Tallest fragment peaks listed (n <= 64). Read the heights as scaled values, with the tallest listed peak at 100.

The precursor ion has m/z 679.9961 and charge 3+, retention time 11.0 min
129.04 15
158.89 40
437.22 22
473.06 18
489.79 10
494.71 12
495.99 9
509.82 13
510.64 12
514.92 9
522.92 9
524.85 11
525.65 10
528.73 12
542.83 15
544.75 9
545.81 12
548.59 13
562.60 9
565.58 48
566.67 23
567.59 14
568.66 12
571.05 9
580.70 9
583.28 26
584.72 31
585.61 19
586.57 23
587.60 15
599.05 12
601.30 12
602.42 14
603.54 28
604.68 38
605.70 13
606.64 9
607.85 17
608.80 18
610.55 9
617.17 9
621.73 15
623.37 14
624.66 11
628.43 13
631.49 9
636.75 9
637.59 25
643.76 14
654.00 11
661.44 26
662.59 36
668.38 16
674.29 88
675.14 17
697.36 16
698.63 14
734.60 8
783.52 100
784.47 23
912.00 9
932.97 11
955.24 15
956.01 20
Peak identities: y(9)++ = 580.70, y(14)++ = 783.52, y(15)+++ = 565.58, y(16)++ = 912.00, b(11)++ = 583.28, y(17)+++ or y(11)++ = 637.59, precursor-H2O+++ = 674.29
Proposed sequence: KSEKPGHGGD[+57.0215]DEQTPSRR, probability 0.45 or KSEKPGH[+57.0215]GGDDEQTPSRR, probability 0.40
The doubt is over which residue is modified.
Precursor neutral mass: 2036.966 Da

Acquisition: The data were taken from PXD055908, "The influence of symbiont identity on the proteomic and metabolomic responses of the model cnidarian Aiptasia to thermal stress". In terms of species, the sample is from Exaiptasia diaphana. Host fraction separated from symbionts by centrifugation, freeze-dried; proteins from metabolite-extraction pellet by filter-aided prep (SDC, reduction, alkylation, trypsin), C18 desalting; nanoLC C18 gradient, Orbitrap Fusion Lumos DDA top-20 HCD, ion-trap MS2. The sample: material: host tissue fraction (symbionts removed). Proteins were proteolysed with trypsin. Note that the data were acquired on Orbitrap Fusion Lumos with HCD fragmentation. Fragment masses are of low resolution, good to about 0.5 m/z.